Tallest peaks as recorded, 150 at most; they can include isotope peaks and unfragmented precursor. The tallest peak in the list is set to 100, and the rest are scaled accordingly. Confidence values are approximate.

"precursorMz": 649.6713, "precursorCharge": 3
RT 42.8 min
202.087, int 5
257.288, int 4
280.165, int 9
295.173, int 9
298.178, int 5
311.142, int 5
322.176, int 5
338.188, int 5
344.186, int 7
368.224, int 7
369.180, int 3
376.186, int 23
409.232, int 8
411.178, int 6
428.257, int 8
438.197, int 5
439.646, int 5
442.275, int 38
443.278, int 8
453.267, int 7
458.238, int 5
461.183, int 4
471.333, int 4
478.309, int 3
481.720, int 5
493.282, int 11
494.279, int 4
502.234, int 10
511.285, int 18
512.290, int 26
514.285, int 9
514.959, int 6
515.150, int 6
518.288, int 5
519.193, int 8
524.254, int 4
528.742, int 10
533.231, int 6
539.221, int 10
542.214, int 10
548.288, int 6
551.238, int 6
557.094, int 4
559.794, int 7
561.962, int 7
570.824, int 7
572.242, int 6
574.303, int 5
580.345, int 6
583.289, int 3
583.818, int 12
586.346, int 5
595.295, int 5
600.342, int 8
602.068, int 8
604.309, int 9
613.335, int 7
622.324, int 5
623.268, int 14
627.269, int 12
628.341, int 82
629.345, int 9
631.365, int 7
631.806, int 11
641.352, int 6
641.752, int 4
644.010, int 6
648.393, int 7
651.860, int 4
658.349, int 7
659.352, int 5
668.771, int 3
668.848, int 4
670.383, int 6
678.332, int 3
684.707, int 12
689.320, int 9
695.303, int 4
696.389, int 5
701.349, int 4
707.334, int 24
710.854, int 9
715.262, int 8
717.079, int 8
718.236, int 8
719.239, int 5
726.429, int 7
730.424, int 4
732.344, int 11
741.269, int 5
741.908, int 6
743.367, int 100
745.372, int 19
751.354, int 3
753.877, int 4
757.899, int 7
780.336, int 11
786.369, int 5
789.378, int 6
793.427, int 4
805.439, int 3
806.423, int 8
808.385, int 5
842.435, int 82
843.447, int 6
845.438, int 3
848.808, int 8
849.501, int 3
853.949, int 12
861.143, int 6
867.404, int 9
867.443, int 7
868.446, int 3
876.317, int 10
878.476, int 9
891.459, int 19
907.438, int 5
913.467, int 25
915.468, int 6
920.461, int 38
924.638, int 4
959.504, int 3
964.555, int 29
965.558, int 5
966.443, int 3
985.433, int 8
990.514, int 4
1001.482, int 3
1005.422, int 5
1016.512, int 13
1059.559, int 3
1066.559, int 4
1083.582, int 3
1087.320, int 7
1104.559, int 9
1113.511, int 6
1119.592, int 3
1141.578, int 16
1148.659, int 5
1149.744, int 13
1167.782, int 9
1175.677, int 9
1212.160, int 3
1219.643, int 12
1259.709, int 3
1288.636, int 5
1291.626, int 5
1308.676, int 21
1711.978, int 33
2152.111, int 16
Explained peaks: y7 = 743.367, y8 = 842.435, y6 = 628.341, y4 = 442.275, b8 = 920.461, b5 isotope = 512.290, y9 = 913.467, PTVFFD internal = 707.334, FDI internal = 376.186, b5 = 511.285, y11 = 1141.578, b9-NH3 = 1016.512, b5-H2O = 493.282, b10 = 1104.559, y6 isotope = 629.345, y4 isotope = 443.278, b6 = 658.349, y17-NH3++ = 915.468, b6 isotope = 659.352, y12 = 1288.636
Call: VNPTVFFDIAVDGEPLGR isolated at M+1 (fairly high)
PTMs: none
Chemical formula: C89H136N22O27

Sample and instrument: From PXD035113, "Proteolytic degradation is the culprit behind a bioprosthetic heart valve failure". The sample was obtained from Homo sapiens. Enzyme: trypsin. The instrument in this experiment was maXis.